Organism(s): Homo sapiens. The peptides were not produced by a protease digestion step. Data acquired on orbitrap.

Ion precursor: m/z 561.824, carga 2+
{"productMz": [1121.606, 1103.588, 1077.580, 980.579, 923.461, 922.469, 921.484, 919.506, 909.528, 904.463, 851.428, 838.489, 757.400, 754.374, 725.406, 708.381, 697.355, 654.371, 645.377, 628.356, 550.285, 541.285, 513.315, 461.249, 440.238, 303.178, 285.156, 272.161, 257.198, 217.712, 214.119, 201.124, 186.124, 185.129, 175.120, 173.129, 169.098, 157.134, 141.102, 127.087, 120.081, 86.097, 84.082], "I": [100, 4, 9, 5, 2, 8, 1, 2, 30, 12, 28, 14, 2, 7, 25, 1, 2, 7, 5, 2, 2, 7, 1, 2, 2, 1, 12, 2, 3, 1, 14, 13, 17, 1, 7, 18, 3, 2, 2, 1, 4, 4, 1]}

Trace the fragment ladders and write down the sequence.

Precursor at m/z 561.824 and 2+, hence neutral mass 1121.633 Da.

y ladder (C-terminus first), start = water + proton (19.018):
y1 175.120: +156.102 = R
y2 303.178: +128.058 = Q
y3 440.238: +137.060 = H
y4 541.285: +101.047 = T
y5 654.371: +113.086 = L/I
y6 725.406: +71.035 = A
y7 838.489: +113.083 = L/I
y8 909.528: +71.039 = A
Last y ion to MH+: 213.11 = a gap that fits G + R, or N + V (order open)

b series from the N-terminal end, starting value H+ (1.007):
b2 214.119: +213.112 = a gap that fits G + R, or N + V (order open)
b3 285.156: +71.037 = A

These steps get as far as <213.112>ALALTHQR, leaving the gaps open. Any L could be I.

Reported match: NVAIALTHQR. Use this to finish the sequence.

- NV: calculated 213.111, observed 213.112
Peptide mass: 1121.631 Da (calculated).

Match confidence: very high
Ion assignments:
- y1, 175.12
- y2, 303.18
- y3, 440.24
- y4, 541.29
- y5, 654.37
- y6, 725.41
- y7, 838.49
- y8, 909.53
- b2, 214.12
- b3, 285.16
- y6-NH3, 708.38
- a2, 186.12
- L/I immonium, 86.10